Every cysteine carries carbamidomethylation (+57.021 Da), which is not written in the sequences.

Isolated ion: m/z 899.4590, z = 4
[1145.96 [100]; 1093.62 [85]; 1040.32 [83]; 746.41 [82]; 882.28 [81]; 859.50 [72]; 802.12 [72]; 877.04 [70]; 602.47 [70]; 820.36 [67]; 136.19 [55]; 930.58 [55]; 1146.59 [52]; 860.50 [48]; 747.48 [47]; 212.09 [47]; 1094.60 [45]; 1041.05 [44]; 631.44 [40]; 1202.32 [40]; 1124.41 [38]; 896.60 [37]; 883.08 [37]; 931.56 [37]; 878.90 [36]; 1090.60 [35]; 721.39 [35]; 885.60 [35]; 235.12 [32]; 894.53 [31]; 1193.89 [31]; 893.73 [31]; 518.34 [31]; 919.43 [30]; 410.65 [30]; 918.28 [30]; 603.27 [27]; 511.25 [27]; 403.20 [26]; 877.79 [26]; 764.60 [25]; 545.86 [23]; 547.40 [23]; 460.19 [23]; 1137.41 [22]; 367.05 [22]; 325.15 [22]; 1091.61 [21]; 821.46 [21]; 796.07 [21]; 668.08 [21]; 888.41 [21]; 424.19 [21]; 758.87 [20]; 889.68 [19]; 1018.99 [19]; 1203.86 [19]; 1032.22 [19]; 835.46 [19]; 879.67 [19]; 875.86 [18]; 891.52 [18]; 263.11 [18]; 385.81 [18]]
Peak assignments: {"y4+": 403.20, "y5+": 518.34, "y6+": 631.44, "y7+": 746.41, "y8+": 859.50, "y9+": 930.58, "y10+": 1093.62, "y10++": 547.40, "b3+": 367.05, "b4+": 424.19, "b5+": 511.25, "b7+": 721.39, "b8+": 820.36, "b8++": 410.65, "b9+": 919.43, "b9++": 460.19, "b11+": 1090.60, "b11++": 545.86, "b12++": 602.47, "b13++": 668.08, "b17++": 918.28, "b19++": 1040.32, "b21++": 1145.96, "b22++": 1202.32, "b22+++": 802.12, "a9+": 891.52, "imm Y": 136.19, "y7+ iso1": 747.48, "b8+ iso1": 821.46, "y8+ iso1": 860.50, "b11+ iso1": 1091.61, "y10+ iso1": 1094.60}
Rank 1: [Carbamyl]-GHEGSPLVVGNIMYVHTPFPNIVYALDLDQGAK (55%)

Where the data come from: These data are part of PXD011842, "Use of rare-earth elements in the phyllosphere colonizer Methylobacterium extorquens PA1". The material is from Methylorubrum extorquens PA1. Sample conditions: strain: PA1; material: bacterial cells; setting: in planta (Arabidopsis thaliana phyllosphere). Digestion enzyme: trypsin. Instrument: Orbitrap Fusion (fragmentation by HCD). The fragment scans are low resolution (about ±0.5 m/z).